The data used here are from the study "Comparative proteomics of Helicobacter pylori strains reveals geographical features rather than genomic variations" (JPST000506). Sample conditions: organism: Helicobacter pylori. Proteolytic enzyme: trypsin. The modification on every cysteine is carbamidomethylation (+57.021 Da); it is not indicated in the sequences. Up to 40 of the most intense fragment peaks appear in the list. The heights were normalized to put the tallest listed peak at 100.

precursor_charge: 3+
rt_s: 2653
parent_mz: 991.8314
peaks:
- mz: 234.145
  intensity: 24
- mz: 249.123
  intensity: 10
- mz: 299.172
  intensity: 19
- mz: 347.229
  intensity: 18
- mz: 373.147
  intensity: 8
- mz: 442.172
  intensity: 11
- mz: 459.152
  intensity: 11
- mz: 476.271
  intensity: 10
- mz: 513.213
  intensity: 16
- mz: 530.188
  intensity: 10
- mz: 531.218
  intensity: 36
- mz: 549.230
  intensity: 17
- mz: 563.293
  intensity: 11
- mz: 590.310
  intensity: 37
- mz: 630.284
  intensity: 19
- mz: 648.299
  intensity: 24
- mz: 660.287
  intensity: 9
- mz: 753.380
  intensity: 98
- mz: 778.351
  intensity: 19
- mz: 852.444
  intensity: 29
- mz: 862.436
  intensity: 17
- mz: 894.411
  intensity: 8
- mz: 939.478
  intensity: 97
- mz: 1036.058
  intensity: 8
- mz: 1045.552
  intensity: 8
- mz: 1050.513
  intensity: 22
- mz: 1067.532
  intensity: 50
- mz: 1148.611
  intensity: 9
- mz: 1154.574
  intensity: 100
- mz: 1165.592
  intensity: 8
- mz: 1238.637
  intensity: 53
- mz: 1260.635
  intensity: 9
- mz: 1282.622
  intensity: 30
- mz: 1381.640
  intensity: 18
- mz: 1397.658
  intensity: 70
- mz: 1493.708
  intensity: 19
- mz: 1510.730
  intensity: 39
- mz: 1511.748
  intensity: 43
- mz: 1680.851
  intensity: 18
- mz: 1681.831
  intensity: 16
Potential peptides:
#1 EFNSAVFTGLVQGIIDQSQSVYNELSK (99%)
Modifications: none; Calculated mass: 2972.4767 Da; Error: -1.5 ppm; Explained intensity: 76%; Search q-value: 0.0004; Observed mass: 2972.472 Da
Assignments:
| m/z | ion |
|---|---|
| 1154.574 | y10 |
| 753.380 | y6 |
| 939.478 | y8 |
| 1397.658 | y12 |
| 1067.532 | y9 |
| 1510.730 | y13 |
| 590.310 | y5 |
| 531.218 | b5-H2O |
| 1282.622 | y11 |
| 852.444 | y7 |
| 234.145 | y2 |
| 648.299 | b6 |
| 1050.513 | y9-NH3 |
| 630.284 | b6-H2O |
| 299.172 | internal QGI |
| 1493.708 | y13-NH3 |
| 778.351 | b7-NH3 |
| 347.229 | y3 |
| 1680.851 | y15 |
| 549.230 | b5 |
| 249.123 | a2 |
| 476.271 | y4 |
| 1165.592 | b11 |
| 373.147 | b3-H2O |